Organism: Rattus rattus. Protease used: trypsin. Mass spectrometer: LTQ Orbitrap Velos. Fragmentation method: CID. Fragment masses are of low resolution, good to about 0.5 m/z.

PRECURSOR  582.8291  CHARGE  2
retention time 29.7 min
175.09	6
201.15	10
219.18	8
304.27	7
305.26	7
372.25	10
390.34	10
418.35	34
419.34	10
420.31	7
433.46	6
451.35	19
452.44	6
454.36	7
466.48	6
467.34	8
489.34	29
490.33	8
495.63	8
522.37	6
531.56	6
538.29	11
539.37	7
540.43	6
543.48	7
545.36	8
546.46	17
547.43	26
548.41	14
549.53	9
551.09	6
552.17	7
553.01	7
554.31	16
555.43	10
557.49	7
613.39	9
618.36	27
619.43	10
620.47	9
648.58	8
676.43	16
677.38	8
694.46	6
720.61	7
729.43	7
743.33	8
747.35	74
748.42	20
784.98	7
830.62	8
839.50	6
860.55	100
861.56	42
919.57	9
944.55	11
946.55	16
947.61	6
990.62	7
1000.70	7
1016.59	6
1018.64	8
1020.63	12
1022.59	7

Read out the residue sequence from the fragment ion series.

The precursor sits at m/z 582.8291 with charge 2+, so the neutral mass is 1163.644 Da.

From a start of water plus a proton (19.018), the y ions read from the C-terminal end:
y1 175.09: +156.07 = R
y? 489.34: +314.25 = a gap that may be Q + W (this step gives no order)
y? 618.36: +129.02 = E
y? 747.35: +128.99 = E
Spacing between the final y ion and MH+: 417.30 = L/I with the terminal +304.21

b ions: N-terminus first, starting mass one proton (1.007):
b2 547.43: +546.42 = a gap that may be E + L/I, or N + Q, after taking off the terminal +304.21 (this step gives no order)
b3 676.43: +129.00 = E
b? 919.57: +243.14 = a gap that may be D + Q, or E + N, or G + W, or R + S (this step gives no order)
b? 990.62: +71.05 = A
MH+ - H2O - last b ion: 156.02 = R

Partial sequence: [iTRAQ8plex]-LEE[243.14 Da]AR. Read L as L or I.

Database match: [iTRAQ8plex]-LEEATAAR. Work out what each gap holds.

243.14 = ATA (calculated 243.122)
Whole peptide: calculated 1163.645 Da, measured 1163.644.

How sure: very likely
Peaks accounted for: 747.35 y7, 418.35 b1 or y4, 489.34 y5, 618.36 y6, 547.43 b2, 748.42 y7 isotope, 676.43 b3, 619.43 y6 isotope, 390.34 a1, 919.57 b6, 830.62 b5-H2O, 490.33 y5 isotope, 648.58 a3, 677.38 b3 isotope, 990.62 b7, 175.09 y1